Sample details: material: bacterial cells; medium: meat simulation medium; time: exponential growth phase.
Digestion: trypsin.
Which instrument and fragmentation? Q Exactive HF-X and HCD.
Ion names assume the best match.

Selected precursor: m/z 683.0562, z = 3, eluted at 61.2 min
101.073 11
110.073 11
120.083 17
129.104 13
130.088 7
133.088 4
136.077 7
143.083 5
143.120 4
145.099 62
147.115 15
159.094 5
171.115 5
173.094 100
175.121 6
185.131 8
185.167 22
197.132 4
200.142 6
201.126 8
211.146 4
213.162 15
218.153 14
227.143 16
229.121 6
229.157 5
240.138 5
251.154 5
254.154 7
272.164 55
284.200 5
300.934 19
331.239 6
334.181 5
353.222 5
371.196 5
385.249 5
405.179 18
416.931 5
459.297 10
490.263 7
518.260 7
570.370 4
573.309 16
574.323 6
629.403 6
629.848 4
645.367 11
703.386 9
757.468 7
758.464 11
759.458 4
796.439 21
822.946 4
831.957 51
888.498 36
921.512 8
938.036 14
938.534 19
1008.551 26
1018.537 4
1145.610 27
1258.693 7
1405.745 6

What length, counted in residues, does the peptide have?
19 amino acid residues.

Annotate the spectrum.
| m/z | ion |
|---|---|
| 147.12 | y1 +K |
| 218.15 | y2 +A |
| 331.24 | y3 +L |
| 459.30 | y4 +Q |
| 574.32 | y5 +D |
| 645.37 | y6 +A |
| 921.51 | y8 +YI |
| 1008.55 | y9 +S |
| 1145.61 | y10 +H |
| 573.31 | y10^2+ |
| 1258.69 | y11 +L |
| 629.85 | y11^2+ |
| 703.39 | y12^2+ +F |
| 796.44 | y14^2+ +SV |
| 831.96 | y15^2+ +A |
| 888.50 | y16^2+ +L |
| 938.04 | y17^2+ +V |
| 173.09 | b2 +TA |
| 272.16 | b3 +V |
| 385.25 | b4 +L |
| 129.10 | y1-H2O |
| 130.09 | y1-NH3 |
| 200.14 | y2-H2O |
| 201.13 | y2-NH3 |
| 822.95 | y15-H2O^2+ |
| 254.15 | b3-H2O |
| 145.10 | a2 |
| 143.12 | AV-CO internal |
| 171.12 | AV internal |
| 185.13 | LA internal |
| 185.17 | VL-CO internal |
| 213.16 | VL internal |
| 251.15 | LH internal |
| 284.20 | AVL internal |
| 334.18 | SVF internal |
| 101.07 | Q immonium |
| 110.07 | H immonium |
| 120.08 | F immonium |
| 136.08 | Y immonium |
| 938.53 | y17^2+ isotope |

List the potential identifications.
* TAVLASVFLHSYIADQLAK (99%)

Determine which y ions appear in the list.
y1, y2, y3, y4, y5, y6, y8, y9, y10, y11, y12, y14, y15, y16 and y17.

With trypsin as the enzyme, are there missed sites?
It has none.

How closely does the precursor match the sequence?
The calculated m/z equals 683.0456; accordingly, the error equals +15.5 ppm.